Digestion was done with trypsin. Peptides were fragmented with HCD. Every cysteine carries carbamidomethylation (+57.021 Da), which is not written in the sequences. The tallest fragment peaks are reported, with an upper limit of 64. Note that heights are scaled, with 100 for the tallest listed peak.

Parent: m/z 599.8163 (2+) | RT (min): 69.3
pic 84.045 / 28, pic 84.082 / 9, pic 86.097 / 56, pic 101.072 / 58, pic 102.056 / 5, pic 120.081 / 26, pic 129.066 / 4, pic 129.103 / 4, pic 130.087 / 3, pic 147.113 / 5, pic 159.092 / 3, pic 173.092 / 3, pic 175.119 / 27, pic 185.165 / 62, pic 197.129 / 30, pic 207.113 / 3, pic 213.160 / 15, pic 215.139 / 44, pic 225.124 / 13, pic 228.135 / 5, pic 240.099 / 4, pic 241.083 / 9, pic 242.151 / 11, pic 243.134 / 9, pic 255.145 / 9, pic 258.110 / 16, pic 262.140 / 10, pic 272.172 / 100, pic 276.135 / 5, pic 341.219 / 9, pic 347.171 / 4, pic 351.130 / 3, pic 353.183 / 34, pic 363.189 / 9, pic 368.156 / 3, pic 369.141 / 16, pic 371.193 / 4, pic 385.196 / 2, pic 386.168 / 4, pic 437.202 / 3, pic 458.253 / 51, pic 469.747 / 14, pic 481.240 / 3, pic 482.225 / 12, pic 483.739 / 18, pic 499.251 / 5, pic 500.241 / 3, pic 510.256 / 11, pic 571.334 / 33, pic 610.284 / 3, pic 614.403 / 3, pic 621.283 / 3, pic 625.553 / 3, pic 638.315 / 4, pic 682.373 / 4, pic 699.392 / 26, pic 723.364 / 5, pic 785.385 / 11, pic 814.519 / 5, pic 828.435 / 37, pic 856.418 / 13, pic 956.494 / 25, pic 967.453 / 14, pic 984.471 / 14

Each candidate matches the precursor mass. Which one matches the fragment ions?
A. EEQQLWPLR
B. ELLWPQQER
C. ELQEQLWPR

C (ELQEQLWPR).

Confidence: very strong
Annotation:
175.119 y1+
272.172 y2+
458.253 y3+
571.334 y4+
699.392 y5+
828.435 y6+
956.494 y7+
243.134 b2+
371.193 b3+
500.241 b4+
255.145 y2-NH3+
682.373 y5-NH3+
469.747 y7-H2O++
225.124 b2-H2O+
353.183 b3-H2O+
482.225 b4-H2O+
610.284 b5-H2O+
723.364 b6-H2O+
102.056 a1+
215.139 a2+
240.099 QE-H2O internal
242.151 LQ internal
258.110 QE internal
368.156 QEQ-H2O internal
386.168 QEQ internal
499.251 LQEQ internal
84.045 E-H2O immonium
86.097 L/I immonium
101.072 Q immonium
159.092 W immonium